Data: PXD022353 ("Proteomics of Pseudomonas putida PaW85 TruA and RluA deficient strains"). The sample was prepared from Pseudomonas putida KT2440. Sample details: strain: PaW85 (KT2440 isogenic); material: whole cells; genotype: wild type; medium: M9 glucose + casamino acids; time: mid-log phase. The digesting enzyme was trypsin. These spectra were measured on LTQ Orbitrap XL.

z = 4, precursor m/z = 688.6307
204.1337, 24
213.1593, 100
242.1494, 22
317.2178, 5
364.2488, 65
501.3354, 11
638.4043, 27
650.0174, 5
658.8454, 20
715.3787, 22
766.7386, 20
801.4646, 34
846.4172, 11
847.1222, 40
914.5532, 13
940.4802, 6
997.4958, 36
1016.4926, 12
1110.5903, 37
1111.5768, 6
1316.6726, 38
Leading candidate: LVLQDNDRVVGILGDTELYHALLGK
P(correct): 0.90
Mods: none
Formula: C123H203N33O38
Theoretical neutral mass: 2750.4967 Da
Error: -1.1 ppm
Explained intensity: 68%
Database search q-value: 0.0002
From protein: Choline / betaine / carnitine ABC transporter-ATP binding subunit (cbcV, Q88R40)
Location: 365-389
Precursor neutral mass: 2750.494 Da
Residues the ladder does not order: L1-V2, L3-Q4, D5-I12, G14-E17, A21-L22, G24-K25
Identified fragments:
* 204.1337 = y2
* 213.1593 = b2
* 242.1494 = int LQ
* 317.2178 = y3
* 501.3354 = y5
* 638.4043 = y6
* 658.8454 = y12 2+
* 715.3787 = y13 2+
* 766.7386 = y21 3+
* 801.4646 = y7
* 847.1222 = y23 3+
* 914.5532 = y8
* 1316.6726 = y12